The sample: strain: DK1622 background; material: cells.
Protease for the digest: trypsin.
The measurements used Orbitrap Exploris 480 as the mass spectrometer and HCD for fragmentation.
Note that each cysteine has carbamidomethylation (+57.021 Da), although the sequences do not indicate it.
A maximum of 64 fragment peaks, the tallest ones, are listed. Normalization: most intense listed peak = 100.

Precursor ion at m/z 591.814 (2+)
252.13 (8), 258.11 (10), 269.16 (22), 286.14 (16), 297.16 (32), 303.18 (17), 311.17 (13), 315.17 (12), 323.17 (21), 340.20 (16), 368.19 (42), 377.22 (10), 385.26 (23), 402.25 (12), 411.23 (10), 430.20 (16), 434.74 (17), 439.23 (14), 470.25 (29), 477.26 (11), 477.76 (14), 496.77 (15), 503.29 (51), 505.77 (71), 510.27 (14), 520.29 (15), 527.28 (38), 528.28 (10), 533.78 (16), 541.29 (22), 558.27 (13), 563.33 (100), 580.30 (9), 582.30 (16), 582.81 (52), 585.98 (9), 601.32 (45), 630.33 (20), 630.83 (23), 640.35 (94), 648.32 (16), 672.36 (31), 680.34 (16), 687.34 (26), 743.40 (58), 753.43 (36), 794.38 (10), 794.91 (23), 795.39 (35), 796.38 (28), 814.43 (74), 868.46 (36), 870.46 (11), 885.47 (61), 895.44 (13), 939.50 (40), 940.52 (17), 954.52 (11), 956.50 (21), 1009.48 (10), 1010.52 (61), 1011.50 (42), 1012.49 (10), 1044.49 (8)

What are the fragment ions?
303.18 = y(3) +AGR, 402.25 = y(4) +V, 503.29 = y(5) +T, 640.35 = y(6) +H, 753.43 = y(7) +L, 377.22 = y(7)^2, 868.46 = y(8) +D, 434.74 = y(8)^2, 939.50 = y(9) +A, 470.25 = y(9)^2, 1010.52 = y(10) +A, 505.77 = y(10)^2, 541.29 = y(11)^2 +A, 315.17 = b(4), 430.20 = b(5) +D, 680.34 = b(7) +LH, 496.77 = y(10)-18^2, 297.16 = b(4)-18, 582.81 = p-18^2, 258.11 = internal AAD

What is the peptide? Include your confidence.
TAAADLHTVAGR [99%]

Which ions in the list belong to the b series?
b4, b5 and b7.

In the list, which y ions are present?
y3, y4, y5, y6, y7, y8, y9, y10 and y11.

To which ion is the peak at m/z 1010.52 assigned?
m/z 1010.52 represents y(10), namely the last 10 residues (AADLHTVAGR), charge 1+.